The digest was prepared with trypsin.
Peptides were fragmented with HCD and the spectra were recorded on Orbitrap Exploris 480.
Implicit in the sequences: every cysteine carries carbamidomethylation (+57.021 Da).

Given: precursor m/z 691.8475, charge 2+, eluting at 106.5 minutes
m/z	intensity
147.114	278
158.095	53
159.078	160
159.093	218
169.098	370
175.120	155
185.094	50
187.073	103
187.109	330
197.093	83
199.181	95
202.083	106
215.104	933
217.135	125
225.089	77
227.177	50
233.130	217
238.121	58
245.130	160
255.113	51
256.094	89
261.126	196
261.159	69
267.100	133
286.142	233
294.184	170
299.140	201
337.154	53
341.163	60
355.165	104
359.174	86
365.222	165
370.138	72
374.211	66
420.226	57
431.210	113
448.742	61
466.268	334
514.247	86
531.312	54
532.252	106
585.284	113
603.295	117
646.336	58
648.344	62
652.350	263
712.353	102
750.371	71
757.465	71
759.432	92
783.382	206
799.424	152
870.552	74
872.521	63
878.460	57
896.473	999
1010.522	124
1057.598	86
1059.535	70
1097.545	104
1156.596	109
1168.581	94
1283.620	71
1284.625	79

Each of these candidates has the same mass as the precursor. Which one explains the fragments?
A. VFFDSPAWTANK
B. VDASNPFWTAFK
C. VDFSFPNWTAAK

B. Match counts for b and y ions: 3 for A, 14 for B and 4 for C.

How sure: secure, 99%
Annotation:
y7	896.47
b2	215.10
y4	466.27
a2	187.11
y1	147.11
y5	652.35
b3	286.14
W immonium	159.09
y2	294.18
y3	365.22
int(AS)	159.08
int(PF)	245.13
y6	799.42
int(PF-CO)	217.14
y8	1010.52
int(PFWTA)	603.30
int(PFW)	431.21
int(SN)	202.08
b4-H2O	355.17
y9	1097.55
int(DA)	187.07
y10	1168.58
int(NPF)	359.17
b2-H2O	197.09
y11 isotope	1284.63
y11	1283.62
int(PFWTAF)	750.37
y7++	448.74
y7-H2O	878.46